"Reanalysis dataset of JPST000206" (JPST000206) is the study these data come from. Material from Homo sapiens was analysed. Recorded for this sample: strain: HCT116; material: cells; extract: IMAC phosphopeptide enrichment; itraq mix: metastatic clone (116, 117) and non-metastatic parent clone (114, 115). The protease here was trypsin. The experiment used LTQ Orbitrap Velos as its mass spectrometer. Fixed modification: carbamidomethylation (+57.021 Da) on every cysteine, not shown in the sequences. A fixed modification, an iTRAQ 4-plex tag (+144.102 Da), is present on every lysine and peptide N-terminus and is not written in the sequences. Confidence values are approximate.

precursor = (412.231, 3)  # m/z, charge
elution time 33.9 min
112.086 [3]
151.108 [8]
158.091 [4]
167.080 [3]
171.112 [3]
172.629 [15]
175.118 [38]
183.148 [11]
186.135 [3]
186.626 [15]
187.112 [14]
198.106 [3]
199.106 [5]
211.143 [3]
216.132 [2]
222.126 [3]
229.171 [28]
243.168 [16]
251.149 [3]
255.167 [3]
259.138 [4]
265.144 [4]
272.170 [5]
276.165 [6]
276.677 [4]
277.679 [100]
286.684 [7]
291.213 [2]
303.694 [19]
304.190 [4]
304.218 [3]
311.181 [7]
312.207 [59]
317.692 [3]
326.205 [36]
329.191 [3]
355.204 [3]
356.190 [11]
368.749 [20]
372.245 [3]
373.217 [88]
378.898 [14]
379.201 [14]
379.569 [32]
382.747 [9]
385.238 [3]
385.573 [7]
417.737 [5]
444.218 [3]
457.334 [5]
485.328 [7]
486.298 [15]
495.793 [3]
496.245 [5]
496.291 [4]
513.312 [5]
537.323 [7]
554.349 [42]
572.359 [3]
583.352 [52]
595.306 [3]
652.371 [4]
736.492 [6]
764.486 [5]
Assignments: y1 at 175.118, y2 at 276.165, y3 at 373.217, y3²⁺ at 187.112, y4 at 486.298, y5 at 583.352, b1²⁺ at 151.108, b2 at 372.245, b2²⁺ at 186.626, b3 at 485.328, b3²⁺ at 243.168, y1-NH3 at 158.091, y2-NH3 at 259.138, y3-H2O at 355.204, y3-NH3 at 356.190, y6-H3PO4 at 652.371, b4-H3PO4 at 554.349, b4-H3PO4²⁺ at 277.679, b5-H3PO4²⁺ at 326.205, b6-H3PO4 at 764.486, b6-H3PO4²⁺ at 382.747, a3 at 457.334, precursor-H3PO4³⁺ at 379.569, int PT-CO at 171.112, int PL-CO at 183.148, int PT at 199.106, int PL at 211.143, immonium R-NH3 at 112.086
Peptide call: RALS[Phospho]PLPTR
P(correct): 0.99
Modifications: phosphorylation on S4 | Formula: C48[13C]3H92N16[15N]O16P | Share of listed intensity explained: 66% | Bond coverage: 8 of 8 | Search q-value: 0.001 | Species: Homo sapiens | Stretches of unproven order: none